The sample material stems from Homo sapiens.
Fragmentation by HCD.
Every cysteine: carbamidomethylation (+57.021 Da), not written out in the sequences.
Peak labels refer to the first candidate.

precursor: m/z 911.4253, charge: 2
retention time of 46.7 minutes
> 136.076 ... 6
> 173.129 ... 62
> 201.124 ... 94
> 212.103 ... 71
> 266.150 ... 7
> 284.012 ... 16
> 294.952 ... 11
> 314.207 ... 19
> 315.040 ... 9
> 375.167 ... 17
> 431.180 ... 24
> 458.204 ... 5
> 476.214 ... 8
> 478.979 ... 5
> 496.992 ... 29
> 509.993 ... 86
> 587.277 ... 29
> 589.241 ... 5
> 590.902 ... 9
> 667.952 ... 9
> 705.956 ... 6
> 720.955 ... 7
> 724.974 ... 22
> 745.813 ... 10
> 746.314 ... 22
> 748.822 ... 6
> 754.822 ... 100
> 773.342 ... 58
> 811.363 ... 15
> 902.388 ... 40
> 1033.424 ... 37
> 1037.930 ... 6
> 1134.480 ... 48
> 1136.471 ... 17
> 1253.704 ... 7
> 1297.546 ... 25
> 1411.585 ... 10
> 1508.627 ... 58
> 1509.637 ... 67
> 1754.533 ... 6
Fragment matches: 754.822 -> y13++, 201.124 -> b2, 212.103 -> int(PN), 1509.637 -> y13 13C, 173.129 -> a2, 773.342 -> y7, 1508.627 -> y13, 1134.480 -> y10, 902.388 -> y8, 1033.424 -> y9, 587.277 -> y5, 1297.546 -> y11, 431.180 -> y4, 746.314 -> y13-NH3++, 314.207 -> b3, 375.167 -> int(PNY), 811.363 -> y14++, 745.813 -> y13-H2O++, 1411.585 -> y12, 476.214 -> int(PNYT), 136.076 -> immonium Y
Call: SLLPNYTMEGERPEEG
Probability correct: 0.99
Competing matches: none in contention
Mass error: +6.0 ppm | Bonds covered: 10 of 15 | Protein match: Ribosome quality control complex subunit TCF25 (TCF25, Q9BQ70) | Location: 616-631 | Species: Homo sapiens | Measured neutral mass: 1820.836 Da